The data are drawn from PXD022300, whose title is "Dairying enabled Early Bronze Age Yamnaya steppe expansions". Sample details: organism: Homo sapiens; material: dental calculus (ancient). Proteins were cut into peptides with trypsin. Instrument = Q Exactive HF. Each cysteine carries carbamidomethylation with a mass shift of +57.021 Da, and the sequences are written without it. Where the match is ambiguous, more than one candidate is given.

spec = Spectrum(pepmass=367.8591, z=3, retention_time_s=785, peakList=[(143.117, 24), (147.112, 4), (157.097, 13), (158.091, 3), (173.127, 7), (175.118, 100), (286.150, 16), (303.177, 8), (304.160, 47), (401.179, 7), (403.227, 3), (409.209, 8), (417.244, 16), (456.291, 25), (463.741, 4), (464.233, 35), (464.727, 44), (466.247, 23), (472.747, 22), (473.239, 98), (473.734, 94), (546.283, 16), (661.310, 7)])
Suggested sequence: GVQRDEIER 99%
Modified residues: none
Formula: C44H76N16O17
Calculated mass: 1100.5574 Da
Error: -1.8 ppm
Share of listed intensity explained: 66%
Backbone bonds with an ion: 7 of 8
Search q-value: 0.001
Precursor neutral mass: 1100.555 Da
Peak assignments: 157.097 [b2], 158.091 [y1-NH3], 175.118 [y1], 286.150 [y2-H2O], 304.160 [y2], 401.179 [RDE internal], 409.209 [y6++], 417.244 [y3], 464.233 [b8++], 464.727 [y7-NH3++], 473.239 [y7++], 546.283 [y4], 661.310 [y5]